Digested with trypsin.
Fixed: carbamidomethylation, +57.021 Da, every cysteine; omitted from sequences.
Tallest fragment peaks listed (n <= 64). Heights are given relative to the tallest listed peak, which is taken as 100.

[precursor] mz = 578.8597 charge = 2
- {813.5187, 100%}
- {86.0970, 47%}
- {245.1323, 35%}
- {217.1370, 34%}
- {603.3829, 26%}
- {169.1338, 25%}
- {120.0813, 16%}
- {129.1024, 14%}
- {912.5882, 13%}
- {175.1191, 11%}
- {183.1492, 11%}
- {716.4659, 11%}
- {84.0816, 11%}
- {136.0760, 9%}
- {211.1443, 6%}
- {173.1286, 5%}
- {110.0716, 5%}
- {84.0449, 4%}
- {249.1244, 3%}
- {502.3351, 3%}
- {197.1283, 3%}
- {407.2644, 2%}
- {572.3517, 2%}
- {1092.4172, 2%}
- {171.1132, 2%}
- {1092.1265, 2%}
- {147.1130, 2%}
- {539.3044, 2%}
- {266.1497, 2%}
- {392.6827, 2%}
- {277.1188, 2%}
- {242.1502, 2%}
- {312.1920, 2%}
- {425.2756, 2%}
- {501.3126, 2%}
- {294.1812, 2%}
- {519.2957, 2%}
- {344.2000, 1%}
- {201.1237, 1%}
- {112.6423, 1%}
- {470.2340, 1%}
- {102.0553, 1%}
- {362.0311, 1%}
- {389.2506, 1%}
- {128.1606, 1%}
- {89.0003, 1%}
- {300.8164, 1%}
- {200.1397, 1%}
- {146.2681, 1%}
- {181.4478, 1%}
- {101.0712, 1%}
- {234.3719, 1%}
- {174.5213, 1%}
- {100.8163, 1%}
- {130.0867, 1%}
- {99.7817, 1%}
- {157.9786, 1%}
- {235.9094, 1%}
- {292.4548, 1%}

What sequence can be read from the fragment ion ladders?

Precursor m/z = 578.8597, charge = 2+, neutral mass = 1155.705 Da.

The y series is read from the C-terminus and starts from water plus a proton (19.018):
y1 175.1191: +156.1013 = R
y3 389.2506: +214.1315 = a gap, perhaps L/I + T
y4 502.3351: +113.0845 = L/I
y5 603.3829: +101.0478 = T
y6 716.4659: +113.0830 = L/I
y7 813.5187: +97.0528 = P
y8 912.5882: +99.0695 = V
The last y ion falls 244.12 short of MH+, which corresponds to a gap, perhaps F + P, or L/I + M

b ions in order from the N-terminus, measured from a proton (1.007):
b2 245.1323: +244.1250 = a gap, perhaps F + P, or L/I + M
b3 344.2000: +99.0677 = V

From these steps alone: [244.1250 Da]VPLTL[214.1315 Da]R. Read L as L or I.

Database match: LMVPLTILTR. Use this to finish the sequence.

244.1250 = LM (calculated 244.125)
214.1315 = LT (calculated 214.132)
Peptide mass: 1155.705 Da (calculated).

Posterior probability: 99%
Fragment ions: imm L/I = 86.0970; int VP-CO = 169.1338; y1+ = 175.1191; int PL-CO = 183.1492; int VP = 197.1283; int PL = 211.1443; a2+ = 217.1370; b2+ = 245.1323; int PLT-H2O = 294.1812; int PLT = 312.1920; b3+ = 344.2000; y3+ = 389.2506; y7++ = 407.2644; int PLTI = 425.2756; y4+ = 502.3351; y5+ = 603.3829; y6+ = 716.4659; y7+ = 813.5187; y8+ = 912.5882